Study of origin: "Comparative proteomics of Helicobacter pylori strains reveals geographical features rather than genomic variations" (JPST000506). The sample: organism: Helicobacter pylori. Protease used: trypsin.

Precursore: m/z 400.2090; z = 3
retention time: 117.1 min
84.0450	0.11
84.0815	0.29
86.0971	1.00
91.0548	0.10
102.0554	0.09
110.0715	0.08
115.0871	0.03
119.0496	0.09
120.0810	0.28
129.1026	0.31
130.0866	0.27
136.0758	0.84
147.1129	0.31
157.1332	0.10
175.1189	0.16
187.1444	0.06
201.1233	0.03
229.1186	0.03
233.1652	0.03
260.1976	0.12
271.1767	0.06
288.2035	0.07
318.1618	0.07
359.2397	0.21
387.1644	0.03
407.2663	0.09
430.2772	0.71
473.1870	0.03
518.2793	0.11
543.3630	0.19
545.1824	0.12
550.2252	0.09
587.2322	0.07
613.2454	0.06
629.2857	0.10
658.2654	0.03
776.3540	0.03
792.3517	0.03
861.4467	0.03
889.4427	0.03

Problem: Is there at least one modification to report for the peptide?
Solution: No, none.

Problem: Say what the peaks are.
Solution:
- 84.0450: immonium E-H2O
- 84.0815: immonium K-NH3
- 86.0971: immonium L/I
- 102.0554: immonium E
- 120.0810: immonium F
- 129.1026: y1-H2O
- 130.0866: y1-NH3
- 136.0758: immonium Y
- 147.1129: y1
- 260.1976: y2
- 387.1644: internal DRD
- 407.2663: y3
- 518.2793: y8^2
- 550.2252: b4
- 792.3517: b6

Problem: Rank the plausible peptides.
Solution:
- YDRDLEFLK - almost certain
Further peaks fit a co-eluting peptide: IDDENALAAIR/3 at m/z 400.88, with y1 175.1189, b2 229.1186, y2 288.2035, y3 359.2397, y4 430.2772, b4 473.1870, y5 543.3630, b5 587.2322, b6 658.2654